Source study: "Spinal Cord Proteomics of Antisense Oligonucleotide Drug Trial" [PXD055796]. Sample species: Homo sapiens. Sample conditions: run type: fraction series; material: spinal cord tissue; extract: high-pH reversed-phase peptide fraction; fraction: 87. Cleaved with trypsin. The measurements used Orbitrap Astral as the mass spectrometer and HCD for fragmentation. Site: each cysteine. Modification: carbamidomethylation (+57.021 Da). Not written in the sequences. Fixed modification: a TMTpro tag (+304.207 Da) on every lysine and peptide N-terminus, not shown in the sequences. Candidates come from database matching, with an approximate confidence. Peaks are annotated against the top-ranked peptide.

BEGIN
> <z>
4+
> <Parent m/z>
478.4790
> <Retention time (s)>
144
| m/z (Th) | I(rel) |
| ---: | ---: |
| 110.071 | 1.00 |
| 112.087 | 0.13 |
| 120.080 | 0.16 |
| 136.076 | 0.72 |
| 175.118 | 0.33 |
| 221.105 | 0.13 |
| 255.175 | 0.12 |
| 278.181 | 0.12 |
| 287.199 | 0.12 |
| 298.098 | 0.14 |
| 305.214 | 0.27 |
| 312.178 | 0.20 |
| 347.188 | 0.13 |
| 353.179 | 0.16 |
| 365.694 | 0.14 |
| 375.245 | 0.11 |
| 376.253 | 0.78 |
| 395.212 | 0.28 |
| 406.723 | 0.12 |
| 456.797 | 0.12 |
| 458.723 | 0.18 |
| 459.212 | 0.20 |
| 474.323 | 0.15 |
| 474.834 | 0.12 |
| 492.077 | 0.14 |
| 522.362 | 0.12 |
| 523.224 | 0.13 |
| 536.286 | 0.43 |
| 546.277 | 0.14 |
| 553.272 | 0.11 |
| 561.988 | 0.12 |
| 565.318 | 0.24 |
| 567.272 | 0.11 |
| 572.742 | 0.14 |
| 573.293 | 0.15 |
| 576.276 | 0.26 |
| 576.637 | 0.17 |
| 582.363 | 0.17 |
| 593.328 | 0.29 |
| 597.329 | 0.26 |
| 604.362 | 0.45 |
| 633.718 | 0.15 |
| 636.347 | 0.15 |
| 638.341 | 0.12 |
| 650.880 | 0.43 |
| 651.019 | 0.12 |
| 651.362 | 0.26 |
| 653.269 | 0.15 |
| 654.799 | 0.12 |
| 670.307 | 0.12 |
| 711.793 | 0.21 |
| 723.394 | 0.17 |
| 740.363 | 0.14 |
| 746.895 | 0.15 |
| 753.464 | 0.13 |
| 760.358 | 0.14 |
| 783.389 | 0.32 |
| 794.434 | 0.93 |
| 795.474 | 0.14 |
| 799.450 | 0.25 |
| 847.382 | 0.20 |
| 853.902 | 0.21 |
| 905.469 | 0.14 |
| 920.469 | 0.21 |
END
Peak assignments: imm. H = 110.07, imm. R-NH3 = 112.09, imm. Y = 136.08, y1 = 175.12, intact tag = 305.21, y2 = 312.18, b1 = 376.25, y3-CH4SO = 395.21, y3 = 459.21, y5-CH4SO = 565.32, b7-H2O^2+ = 567.27, y9^2+ = 572.74, b7^2+ = 576.28, b3 = 604.36, b9^2+ = 670.31, y11^2+ = 711.79, y6 = 760.36, y7-CH4SO = 783.39, y7 = 847.38
First choice: ALDYCHSMGIM[+15.9949]HR - 0.98
Modified residues: oxidation on M11
Formula: C74[13C]7H128N22[15N]2O23S3
Calculated monoisotopic mass: 1909.8922 Da
Precursor mass error: -2.8 ppm
Explained intensity: 43%
Measured neutral mass: 1909.887 Da
Order taken from the database: C5-H6, M8-G9